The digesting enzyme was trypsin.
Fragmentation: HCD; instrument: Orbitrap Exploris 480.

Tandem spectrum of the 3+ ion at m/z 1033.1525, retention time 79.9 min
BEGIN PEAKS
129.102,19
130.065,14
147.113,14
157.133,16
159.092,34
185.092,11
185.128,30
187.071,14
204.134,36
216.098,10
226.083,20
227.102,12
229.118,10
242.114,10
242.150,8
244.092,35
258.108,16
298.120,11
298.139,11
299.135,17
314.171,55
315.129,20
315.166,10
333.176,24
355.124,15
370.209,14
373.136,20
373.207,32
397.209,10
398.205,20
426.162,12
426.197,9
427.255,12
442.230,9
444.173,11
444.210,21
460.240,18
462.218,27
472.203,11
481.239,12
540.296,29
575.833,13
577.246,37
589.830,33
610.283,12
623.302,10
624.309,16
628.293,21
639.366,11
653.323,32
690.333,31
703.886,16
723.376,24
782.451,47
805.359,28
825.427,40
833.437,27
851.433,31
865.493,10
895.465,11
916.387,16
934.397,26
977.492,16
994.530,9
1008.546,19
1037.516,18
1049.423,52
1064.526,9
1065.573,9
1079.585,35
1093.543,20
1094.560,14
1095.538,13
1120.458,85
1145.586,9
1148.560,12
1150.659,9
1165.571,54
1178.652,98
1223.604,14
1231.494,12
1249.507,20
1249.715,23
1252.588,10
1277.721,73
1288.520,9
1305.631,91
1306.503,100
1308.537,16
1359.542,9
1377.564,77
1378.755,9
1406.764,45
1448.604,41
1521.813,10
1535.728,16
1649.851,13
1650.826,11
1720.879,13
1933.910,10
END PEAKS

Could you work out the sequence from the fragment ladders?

Since the precursor at m/z 1033.1525 has charge 3+, its neutral mass is 3096.436 Da.

Series: y; read from: C-terminus; start: water plus a proton (19.018):
y1 147.113: +128.095 = K
y2 204.134: +57.021 = G
y3 333.176: +129.042 = E
y4 462.218: +129.042 = E
y5 577.246: +115.028 = D
y6 690.333: +113.087 = L/I
y7 805.359: +115.026 = D
y8 934.397: +129.038 = E
y9 1049.423: +115.026 = D
y10 1120.458: +71.035 = A
y11 1249.507: +129.049 = E
y? 1377.564: +128.057 = possibly Q, or A + G
y? 1448.604: +71.040 = A
Beyond the last y ion, up to the whole peptide (MH+): 1648.84 = a gap, not read here

b ions in order from the N-terminus, measured from a proton (1.007):
b2 185.128: +184.121 = possibly A + L/I
b3 314.171: +129.043 = E
b4 427.255: +113.084 = L/I
b? 782.451: +355.196 = a gap, not read here
b? 1008.546: +226.095 = possibly E + P
b? 1079.585: +71.039 = A
b? 1178.652: +99.067 = V
b? 1277.721: +99.069 = V
b? 1406.764: +129.043 = E
b? 1649.851: +243.087 = possibly D + Q, or E + N, or G + W
b? 1720.879: +71.028 = A

So far the sequence reads [184.121]EL[355.196][226.095]AVVE[243.087]A[128.057]EADEDLDEEGK, with masses in place of the unread parts. Mass does not tell L from I, so L stands for either.

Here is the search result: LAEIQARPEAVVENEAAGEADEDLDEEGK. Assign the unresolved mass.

LA accounts for the 184.121 gap (calc. 184.121).
QAR accounts for the 355.196 gap (calc. 355.197).
PE accounts for the 226.095 gap (calc. 226.095).
NE accounts for the 243.087 gap (calc. 243.086).
AG accounts for the 128.057 gap (calc. 128.059).
Whole peptide: calculated 3096.437 Da, measured 3096.436.

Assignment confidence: near certain
Peaks accounted for: 1178.652 b11, 1120.458 y10, 1377.564 y13, 1277.721 b12, 314.171 b3, 1049.423 y9, 782.451 b7, 1406.764 b13, 1448.604 y14, 825.427 b15^2, 577.246 y5, 204.134 y2, 244.092 int. EN, 1079.585 b10, 589.830 b11^2, 690.333 y6, 185.128 b2, 540.296 b10^2, 805.359 y7, 462.218 y4, 934.397 y8, 333.176 y3, 444.210 y4-18, 1249.507 y11, 226.083 int. EN-18, 315.129 int. NEA, 373.136 int. ENE, 129.102 y1-18, 1008.546 b9, 703.886 b13^2, 157.133 a2, 916.387 y8-18, 258.108 int. AGE, 355.124 int. ENE-18, 147.113 y1, 187.071 int. GE, 1720.879 b16, 1649.851 b15, 1231.494 y11-18, 227.102 int. PE, 427.255 b4, 639.366 b12^2, 444.173 int. ENEA, 298.139 int. PEA, 472.203 int. VENE, 1252.588 b24-17^2, 216.098 int. EN-28, 315.166 y3-18, 229.118 int. VE, 397.209 int. PEAV, 1150.659 a11, 1359.542 y13-18, 1288.520 y12-18, 442.230 int. AEIQ, 242.150 int. IQ